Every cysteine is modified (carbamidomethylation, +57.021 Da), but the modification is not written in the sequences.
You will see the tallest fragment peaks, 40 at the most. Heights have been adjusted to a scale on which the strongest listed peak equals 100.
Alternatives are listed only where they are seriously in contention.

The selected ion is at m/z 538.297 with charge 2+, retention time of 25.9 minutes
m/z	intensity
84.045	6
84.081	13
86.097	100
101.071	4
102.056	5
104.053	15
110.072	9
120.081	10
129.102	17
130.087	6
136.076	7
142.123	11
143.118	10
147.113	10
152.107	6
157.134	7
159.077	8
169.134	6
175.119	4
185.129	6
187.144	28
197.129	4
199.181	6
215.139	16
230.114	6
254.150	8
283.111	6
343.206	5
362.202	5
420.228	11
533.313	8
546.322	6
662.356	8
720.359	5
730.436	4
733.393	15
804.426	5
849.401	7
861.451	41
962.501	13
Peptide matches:
1) LTGAAELCLK: 0.99
Modifications: only the fixed ones | Elemental formula: C46H82N12O15S | Theoretical neutral mass: 1074.5743 Da | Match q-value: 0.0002 | Taxon: Anaerostipes caccae | Measured neutral mass: 1074.579 Da
Peak identities: 84.045 = imm(E-H2O), 84.081 = imm(K-NH3), 86.097 = imm(L/I), 102.056 = imm(E), 129.102 = y1-H2O, 130.087 = y1-NH3, 147.113 = y1, 159.077 = internal TG, 187.144 = a2, 197.129 = b2-H2O, 215.139 = b2, 230.114 = internal TGA, 254.150 = b3-H2O, 420.228 = y3, 533.313 = y4, 662.356 = y5, 733.393 = y6, 804.426 = y7, 861.451 = y8, 962.501 = y9

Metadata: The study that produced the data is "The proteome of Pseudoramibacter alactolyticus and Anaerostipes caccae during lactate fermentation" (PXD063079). The study's record names Anaerostipes caccae and Pseudoramibacter alactolyticus. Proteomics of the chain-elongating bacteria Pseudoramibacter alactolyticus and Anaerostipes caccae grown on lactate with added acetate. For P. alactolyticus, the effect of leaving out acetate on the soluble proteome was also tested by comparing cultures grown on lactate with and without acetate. Sample conditions: material: cells; time: mid-exponential phase. Digestion: trypsin. Precursors were fragmented using HCD; instrument: Q Exactive.